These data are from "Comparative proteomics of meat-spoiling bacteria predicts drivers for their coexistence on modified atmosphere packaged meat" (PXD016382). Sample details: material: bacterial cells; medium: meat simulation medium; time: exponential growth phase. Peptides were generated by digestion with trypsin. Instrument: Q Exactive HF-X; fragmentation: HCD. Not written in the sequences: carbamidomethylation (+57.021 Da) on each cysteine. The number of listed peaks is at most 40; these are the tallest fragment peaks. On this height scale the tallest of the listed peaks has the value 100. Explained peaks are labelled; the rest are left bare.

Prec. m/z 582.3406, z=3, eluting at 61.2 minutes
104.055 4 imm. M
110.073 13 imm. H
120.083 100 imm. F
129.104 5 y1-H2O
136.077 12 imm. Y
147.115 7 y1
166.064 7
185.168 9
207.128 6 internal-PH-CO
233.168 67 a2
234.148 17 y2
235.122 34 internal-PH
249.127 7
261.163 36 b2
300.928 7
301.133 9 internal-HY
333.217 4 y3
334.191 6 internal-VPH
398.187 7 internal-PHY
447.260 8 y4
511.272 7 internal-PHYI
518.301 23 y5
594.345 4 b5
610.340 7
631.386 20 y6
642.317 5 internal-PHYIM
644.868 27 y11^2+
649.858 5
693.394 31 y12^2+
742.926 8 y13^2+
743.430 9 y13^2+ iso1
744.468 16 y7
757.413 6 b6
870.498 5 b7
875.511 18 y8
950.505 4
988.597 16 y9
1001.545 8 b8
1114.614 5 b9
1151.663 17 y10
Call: FLVPHYIMLLANVSK (0.99)
Chemical formula: C84H133N19O19S; Matched intensity: 93%; Bond coverage: 13 of 14; From protein: Mga helix-turn-helix domain-containing protein (CKN69_06380, A0A2R8A2X8); Location: 379-393; Taxon: Carnobacterium divergens; Neutral mass: 1744.000 Da